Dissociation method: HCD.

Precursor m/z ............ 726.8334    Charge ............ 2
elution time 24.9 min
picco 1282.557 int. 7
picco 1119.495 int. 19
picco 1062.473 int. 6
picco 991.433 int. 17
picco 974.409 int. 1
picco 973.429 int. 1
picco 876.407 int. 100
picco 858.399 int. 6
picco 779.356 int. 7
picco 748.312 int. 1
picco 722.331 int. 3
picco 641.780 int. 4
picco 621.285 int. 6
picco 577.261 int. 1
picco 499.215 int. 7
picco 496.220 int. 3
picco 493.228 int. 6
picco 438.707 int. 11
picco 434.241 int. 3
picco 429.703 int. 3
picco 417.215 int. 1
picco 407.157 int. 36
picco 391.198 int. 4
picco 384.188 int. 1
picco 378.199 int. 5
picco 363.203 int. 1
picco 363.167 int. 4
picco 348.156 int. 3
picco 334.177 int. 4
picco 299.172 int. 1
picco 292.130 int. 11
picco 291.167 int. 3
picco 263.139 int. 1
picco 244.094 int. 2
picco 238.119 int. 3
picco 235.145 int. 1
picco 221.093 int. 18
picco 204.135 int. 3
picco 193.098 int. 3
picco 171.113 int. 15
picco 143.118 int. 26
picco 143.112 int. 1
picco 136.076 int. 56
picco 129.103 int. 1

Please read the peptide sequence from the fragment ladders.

The neutral mass is 1451.652 Da for the 2+ precursor at m/z 726.8334.

Beginning at water plus a proton (19.018), read the y ions from the C-terminus:
y2 204.135: +185.117 = a gap consistent with G + K
y3 291.167: +87.032 = S
y4 378.199: +87.032 = S
y5 493.228: +115.029 = D
y6 621.285: +128.057 = Q
y7 722.331: +101.046 = T
y8 779.356: +57.025 = G
y9 876.407: +97.051 = P
y10 991.433: +115.026 = D
y11 1062.473: +71.040 = A
y12 1119.495: +57.022 = G
y13 1282.557: +163.062 = Y
The whole peptide (MH+) lies 170.10 above the last y ion, matching a gap consistent with A + V, or G + L/I

b series, read from the N-terminus, starting from a proton (1.007):
b2 171.113: +170.106 = a gap consistent with A + V, or G + L/I
b3 334.177: +163.064 = Y
b4 391.198: +57.021 = G
b(n) 577.261: +186.063 = a gap consistent with W, or A + D, or E + G

Reading, N- to C-terminus: (170.106 Da)YGADPGTQDSS(185.117 Da) (unresolved stretches are given as masses).

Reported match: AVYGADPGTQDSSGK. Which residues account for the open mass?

AV weighs 170.106, for the gap of 170.106.
GK weighs 185.116, for the gap of 185.117.
Calculated mass 1451.653 Da; observed 1451.652 Da.

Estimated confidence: 0.99
Fragment assignments: y9 (876.407), immonium Y (136.076), internal-YGAD (407.157), a2 (143.118), y12 (1119.495), internal-YG (221.093), y10 (991.433), b2 (171.113), internal-YGA (292.130), y9^2 (438.707), y8 (779.356), y13 (1282.557), internal-PGTQD (499.215), y11 (1062.473), y9-H2O (858.399), y6 (621.285), y5 (493.228), y4 (378.199), y13^2 (641.780), b3 (334.177), b4 (391.198), y2 (204.135), y7 (722.331), y10^2 (496.220), y9-H2O^2 (429.703), internal-YG-CO (193.098), y3 (291.167), internal-QD (244.094), internal-PGTQ (384.188), internal-VY-CO (235.145), y1-H2O (129.103), a4 (363.203), y10-H2O (973.429), y10-NH3 (974.409), internal-VY (263.139), b6 (577.261)